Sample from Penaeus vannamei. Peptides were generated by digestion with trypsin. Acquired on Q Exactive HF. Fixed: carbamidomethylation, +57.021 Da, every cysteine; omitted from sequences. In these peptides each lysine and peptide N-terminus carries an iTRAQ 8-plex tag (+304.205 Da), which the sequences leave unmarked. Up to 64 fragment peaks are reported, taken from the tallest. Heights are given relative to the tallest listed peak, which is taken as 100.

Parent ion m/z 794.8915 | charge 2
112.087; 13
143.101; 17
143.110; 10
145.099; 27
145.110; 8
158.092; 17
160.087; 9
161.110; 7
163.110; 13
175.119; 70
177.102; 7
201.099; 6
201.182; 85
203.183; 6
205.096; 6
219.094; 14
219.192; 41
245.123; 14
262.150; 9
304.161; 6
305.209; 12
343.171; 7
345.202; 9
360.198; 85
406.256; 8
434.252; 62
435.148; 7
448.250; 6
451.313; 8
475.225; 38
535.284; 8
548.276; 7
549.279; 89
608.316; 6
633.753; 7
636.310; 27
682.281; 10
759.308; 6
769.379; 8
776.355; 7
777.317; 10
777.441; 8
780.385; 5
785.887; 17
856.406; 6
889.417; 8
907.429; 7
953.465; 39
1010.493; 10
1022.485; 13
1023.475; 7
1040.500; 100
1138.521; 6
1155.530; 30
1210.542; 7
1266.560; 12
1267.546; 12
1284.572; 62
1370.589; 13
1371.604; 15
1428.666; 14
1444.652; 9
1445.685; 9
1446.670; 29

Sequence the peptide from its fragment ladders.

The precursor has m/z 794.8915 and charge 2+, which gives a neutral mass of 1587.768 Da.

y series, read from the C-terminus, beginning at water plus a proton (19.018):
y1 175.119: +156.101 = R
y2 262.150: +87.031 = S
y4 448.250: +186.100 = possibly S + V (order not shown)
y5 535.284: +87.034 = S
y7 769.379: +234.095 = possibly A + Y, or F + S, or H + P (order not shown)
y8 856.406: +87.027 = S
y9 953.465: +97.059 = P
y10 1040.500: +87.035 = S
y11 1155.530: +115.030 = D
From the final y ion to the whole peptide (MH+): 433.25 = E with the terminal +304.21

b series, read from the N-terminus, starting from a proton (1.007):
b1 434.252: +433.245 = E with the terminal +304.21
b2 549.279: +115.027 = D
b3 636.310: +87.031 = S
b(n) 907.429: +271.119 = possibly D + R (order not shown)

Across the two ladders, b 907.429 to the complement of y 769.379: 87.03 = S
Across the two ladders, b 907.429 to the complement of y 535.284: 147.07 = F

What the steps support is EDSPSSFS<gap 186.100>SR; they leave the rest open.

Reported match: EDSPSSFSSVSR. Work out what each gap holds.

186.100: SV, 186.100 by calculation
Its calculated mass is 1587.768 Da, and the precursor gives 1587.768.

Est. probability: 0.99
Explained peaks: 175.119 y1, 262.150 y2, 448.250 y4, 535.284 y5, 769.379 y7, 856.406 y8, 953.465 y9, 1040.500 y10, 1155.530 y11, 434.252 b1, 549.279 b2, 636.310 b3, 907.429 b6, 158.092 y1-NH3, 245.123 y2-NH3, 1022.485 y10-H2O, 1023.475 y10-NH3, 889.417 b6-H2O, 1210.542 b9-H2O, 406.256 a1, 608.316 a3, 785.887 precursor-H2O++, 112.087 Imm-R-NH3, 305.209 tag ion